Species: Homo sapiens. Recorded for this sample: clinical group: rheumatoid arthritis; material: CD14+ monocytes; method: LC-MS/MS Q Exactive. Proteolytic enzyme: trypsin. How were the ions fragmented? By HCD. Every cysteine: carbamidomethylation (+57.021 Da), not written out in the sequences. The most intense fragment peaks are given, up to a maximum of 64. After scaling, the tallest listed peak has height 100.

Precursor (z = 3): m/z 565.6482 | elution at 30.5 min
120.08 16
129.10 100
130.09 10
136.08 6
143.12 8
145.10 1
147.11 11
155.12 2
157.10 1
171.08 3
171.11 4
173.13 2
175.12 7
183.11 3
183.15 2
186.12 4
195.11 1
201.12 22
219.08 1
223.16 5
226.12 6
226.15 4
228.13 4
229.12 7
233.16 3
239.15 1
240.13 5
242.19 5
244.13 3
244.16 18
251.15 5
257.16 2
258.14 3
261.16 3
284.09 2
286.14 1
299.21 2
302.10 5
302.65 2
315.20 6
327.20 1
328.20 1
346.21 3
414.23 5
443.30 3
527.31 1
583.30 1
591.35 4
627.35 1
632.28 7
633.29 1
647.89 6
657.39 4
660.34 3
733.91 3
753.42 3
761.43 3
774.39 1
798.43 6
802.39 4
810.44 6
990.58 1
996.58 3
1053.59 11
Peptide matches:
* VEGDLKGPEIDVKAPK: near certain, 99%
PTMs: none
Calculated monoisotopic mass: 1693.9251 Da
Cleavages seen: 12 of 15
Organism: Homo sapiens
Precursor neutral mass: 1693.923 Da
Order not fixed by the main ion series: P8-I10, D11-V12
Peak annotations: 129.10: y1-H2O; 201.12: a2; 244.16: y2; 147.11: y1; 1053.59: y10; 130.09: y1-NH3; 229.12: b2; 315.20: y3; 798.43: y15(2+); 647.89: y12(2+); 414.23: GDLK internal; 302.10: EGD internal; 657.39: y6; 591.35: y11(2+); 226.15: y2-H2O; 733.91: y14(2+); 996.58: y9; 258.14: a3; 443.30: y4; 284.09: EGD-H2O internal; 299.21: LKG internal; 286.14: b3